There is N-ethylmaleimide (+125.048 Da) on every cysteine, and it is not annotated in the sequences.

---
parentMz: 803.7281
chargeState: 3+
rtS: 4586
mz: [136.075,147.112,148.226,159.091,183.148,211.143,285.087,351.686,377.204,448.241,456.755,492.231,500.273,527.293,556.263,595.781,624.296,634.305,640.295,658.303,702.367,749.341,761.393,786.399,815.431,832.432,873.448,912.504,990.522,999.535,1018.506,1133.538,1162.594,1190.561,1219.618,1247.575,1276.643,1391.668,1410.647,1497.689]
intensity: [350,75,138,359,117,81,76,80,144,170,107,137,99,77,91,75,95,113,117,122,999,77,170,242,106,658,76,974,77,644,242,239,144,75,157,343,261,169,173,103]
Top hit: QRLESFAWDGGYSPLPLTEDK
Assignment confidence: 0.99
Next best: none
Mods: none; Elemental formula: C109H161N27O35; Theoretical neutral mass: 2408.1648 Da; Precursor error: -1.0 ppm; Explained intensity: 86%; Bonds covered: 12 of 20; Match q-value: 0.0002; Protein: Proteophosphoglycan ppg4 (FGENESH: predicted gene_8.232, A0A0K3CMV7); Location: 159-179
What each peak is: 147.11 y1 +K, 492.23 y4 +TED, 702.37 y6 +PL, 351.69 y6²⁺, 912.50 y8 +PL, 456.76 y8²⁺, 999.54 y9 +S, 500.27 y9²⁺, 1162.59 y10 +Y, 1219.62 y11 +G, 1276.64 y12 +G, 1391.67 y13 +D, 527.29 b4, 761.39 b6 +SF, 832.43 b7 +A, 1018.51 b8 +W, 1133.54 b9 +D, 1190.56 b10 +G, 595.78 b10²⁺, 1247.58 b11 +G, 624.30 b11²⁺, 1410.65 b12 +Y, 1497.69 b13 +S, 749.34 b13²⁺, 448.24 y8-NH3²⁺, 183.15 internal PL-CO, 211.14 internal PL, 556.26 internal PLTED, 136.08 imm. Y, 159.09 imm. W

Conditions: The study's record names Yarrowia lipolytica and Rhodotorula toruloides. Conditions of this sample: strain: IFO0880; material: cells; method: label-free data-dependent acquisition, Orbitrap Fusion Lumos. Digestion was done with trypsin. Fragmentation technique: HCD.